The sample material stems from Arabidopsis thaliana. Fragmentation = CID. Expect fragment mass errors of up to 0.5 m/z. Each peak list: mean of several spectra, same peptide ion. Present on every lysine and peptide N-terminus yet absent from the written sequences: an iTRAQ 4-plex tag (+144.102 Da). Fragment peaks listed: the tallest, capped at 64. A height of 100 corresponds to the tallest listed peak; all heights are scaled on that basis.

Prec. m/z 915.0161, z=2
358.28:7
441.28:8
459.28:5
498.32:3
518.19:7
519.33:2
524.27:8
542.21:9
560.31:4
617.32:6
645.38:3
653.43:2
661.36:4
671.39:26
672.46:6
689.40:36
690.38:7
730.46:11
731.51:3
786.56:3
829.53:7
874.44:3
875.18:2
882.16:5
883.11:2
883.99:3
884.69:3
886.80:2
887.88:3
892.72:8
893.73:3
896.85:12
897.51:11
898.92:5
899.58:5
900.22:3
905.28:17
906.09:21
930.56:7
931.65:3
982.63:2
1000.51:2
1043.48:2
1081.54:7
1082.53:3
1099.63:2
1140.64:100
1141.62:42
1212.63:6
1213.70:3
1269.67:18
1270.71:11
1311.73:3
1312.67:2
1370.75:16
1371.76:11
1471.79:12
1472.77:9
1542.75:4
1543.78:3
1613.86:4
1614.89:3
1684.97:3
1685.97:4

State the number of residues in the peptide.
Residue count: 18.

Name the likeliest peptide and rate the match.
1. AAATTEPLTVLVTGAGGR, 99%

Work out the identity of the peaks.
358.28 b3, 441.28 b4-H2O, 459.28 b4, 518.19 y6, 519.33 y6+i, 542.21 b5-H2O, 560.31 b5, 617.32 y7, 661.36 a6, 671.39 b6-H2O, 672.46 b6-H2O+i, 689.40 b6, 690.38 b6+i, 730.46 y8, 731.51 y8+i, 786.56 b7, 829.53 y9, 899.58 b8, 906.09 p-H2O^2, 930.56 y10, 931.65 y10+i, 982.63 b9-H2O, 1000.51 b9, 1081.54 b10-H2O, 1082.53 b10-H2O+i, 1099.63 b10, 1140.64 y12, 1141.62 y12+i, 1212.63 b11, 1213.70 b11+i, 1269.67 y13, 1270.71 y13+i, 1311.73 b12, 1312.67 b12+i, 1370.75 y14, 1371.76 y14+i, 1471.79 y15, 1472.77 y15+i, 1613.86 y17, 1614.89 y17+i

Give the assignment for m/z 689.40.
Peak at m/z 689.40, assigned b6: the first 6 residues (AAATTE), charge 1+.

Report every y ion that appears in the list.
y6, y7, y8, y9, y10, y12, y13, y14, y15 and y17.